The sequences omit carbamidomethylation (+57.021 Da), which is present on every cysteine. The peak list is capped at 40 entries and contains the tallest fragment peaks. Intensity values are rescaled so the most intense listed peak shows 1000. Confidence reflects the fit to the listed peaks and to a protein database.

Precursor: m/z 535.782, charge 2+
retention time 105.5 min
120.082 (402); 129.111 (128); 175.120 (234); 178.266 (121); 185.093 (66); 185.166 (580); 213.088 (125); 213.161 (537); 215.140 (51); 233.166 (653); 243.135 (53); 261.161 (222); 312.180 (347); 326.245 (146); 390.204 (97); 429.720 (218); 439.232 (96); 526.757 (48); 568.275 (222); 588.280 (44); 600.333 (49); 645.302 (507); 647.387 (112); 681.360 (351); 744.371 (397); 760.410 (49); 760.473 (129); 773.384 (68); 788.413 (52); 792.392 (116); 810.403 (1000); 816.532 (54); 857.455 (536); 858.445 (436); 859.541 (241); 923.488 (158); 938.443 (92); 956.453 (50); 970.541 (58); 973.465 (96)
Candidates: {"FLEIETYR": "very high"}
Modified residues: none; Formula: C50H75N11O15; Calculated mass: 1069.5444 Da; Share of listed intensity explained: 40%; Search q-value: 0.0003; Protein match: Hypothetical conserved protein (RHE_PF00298, Q2JYZ8); Residues whose order the peaks leave open: T6-Y7
Ion assignments:
120.082 (402) = immonium F; 129.111 (128) = unknown; 175.120 (234) = y1; 178.266 (121) = unknown; 185.093 (66) = unknown; 185.166 (580) = unknown; 213.088 (125) = unknown; 213.161 (537) = unknown; 215.140 (51) = unknown; 233.166 (653) = a2; 243.135 (53) = unknown; 261.161 (222) = b2; 312.180 (347) = unknown; 326.245 (146) = unknown; 390.204 (97) = b3; 429.720 (218) = unknown; 439.232 (96) = y3; 526.757 (48) = unknown; 568.275 (222) = y4; 588.280 (44) = unknown; 600.333 (49) = unknown; 645.302 (507) = unknown; 647.387 (112) = unknown; 681.360 (351) = y5; 744.371 (397) = unknown; 760.410 (49) = unknown; 760.473 (129) = unknown; 773.384 (68) = unknown; 788.413 (52) = unknown; 792.392 (116) = y6-H2O; 810.403 (1000) = y6; 816.532 (54) = unknown; 857.455 (536) = unknown; 858.445 (436) = unknown; 859.541 (241) = unknown; 923.488 (158) = y7; 938.443 (92) = unknown; 956.453 (50) = unknown; 970.541 (58) = unknown; 973.465 (96) = unknown
Likely interfering peptide: VLLVGYYSR (2+, m/z 535.31): b2 213.161, b3 326.245, y4 588.280, y5 645.302, y6 744.371, y7 857.455, y8 970.541

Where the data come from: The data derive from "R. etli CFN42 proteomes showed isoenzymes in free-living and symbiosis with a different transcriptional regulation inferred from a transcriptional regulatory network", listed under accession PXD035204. Source organism: Rhizobium etli CFN 42. Conditions of this sample: strain: CFN42; material: bacteroids from root nodules; setting: symbiosis with Phaseolus vulgaris; time: 18 days post-inoculation. Protease: trypsin. The measurements used LTQ as the mass spectrometer and HCD for fragmentation.